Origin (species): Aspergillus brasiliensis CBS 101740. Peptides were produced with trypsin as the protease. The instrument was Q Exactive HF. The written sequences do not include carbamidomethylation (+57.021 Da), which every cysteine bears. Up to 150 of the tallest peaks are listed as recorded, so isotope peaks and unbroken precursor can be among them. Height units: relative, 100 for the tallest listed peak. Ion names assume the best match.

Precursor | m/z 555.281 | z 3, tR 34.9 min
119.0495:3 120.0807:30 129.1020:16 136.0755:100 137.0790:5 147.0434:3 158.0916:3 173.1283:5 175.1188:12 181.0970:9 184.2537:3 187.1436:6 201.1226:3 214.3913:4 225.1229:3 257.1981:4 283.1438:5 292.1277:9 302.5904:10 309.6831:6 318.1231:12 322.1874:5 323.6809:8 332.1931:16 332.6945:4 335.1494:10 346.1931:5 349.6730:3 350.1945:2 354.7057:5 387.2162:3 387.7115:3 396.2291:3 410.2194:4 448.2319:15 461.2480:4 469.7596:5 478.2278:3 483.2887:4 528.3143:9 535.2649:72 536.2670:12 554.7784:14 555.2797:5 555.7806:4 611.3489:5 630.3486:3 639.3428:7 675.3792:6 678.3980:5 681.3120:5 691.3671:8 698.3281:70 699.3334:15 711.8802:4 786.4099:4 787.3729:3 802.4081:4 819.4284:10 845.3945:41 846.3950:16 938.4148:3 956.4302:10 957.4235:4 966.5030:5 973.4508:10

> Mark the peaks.
| m/z | ion |
|---|---|
| 136.0755 | imm Y |
| 535.2649 | y4 |
| 698.3281 | y5 |
| 845.3945 | y6 |
| 120.0807 | imm F |
| 846.3950 | y6 iso1 |
| 129.1020 | b2++ |
| 699.3334 | y5 iso1 |
| 448.2319 | y3 |
| 318.1231 | y2-NH3 |
| 536.2670 | y4 iso1 |
| 175.1188 | y1 |
| 335.1494 | y2 |
| 973.4508 | y7 |
| 819.4284 | b7 |
| 956.4302 | y7-NH3 |
| 292.1277 | YQ internal |
| 528.3143 | b5 |
| 691.3671 | b6 |
| 137.0790 | imm Y iso1 |
| 173.1283 | SL-CO internal |
| 555.2797 | p+++ |
| 966.5030 | b8 |
| 681.3120 | y5-NH3 |
| 346.1931 | b6++ |
| 802.4081 | b7-NH3 |
| 257.1981 | b2 |
| 410.2194 | b7++ |
| 158.0916 | y1-NH3 |
| 478.2278 | y7-H2O++ |
| 349.6730 | y5++ |
| 201.1226 | SL internal |

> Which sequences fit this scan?
  KKDGVYQFYSLCR (high)

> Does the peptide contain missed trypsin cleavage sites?
2 skipped, after K1 and K2.

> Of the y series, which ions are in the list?
y1, y2, y3, y4, y5, y6 and y7.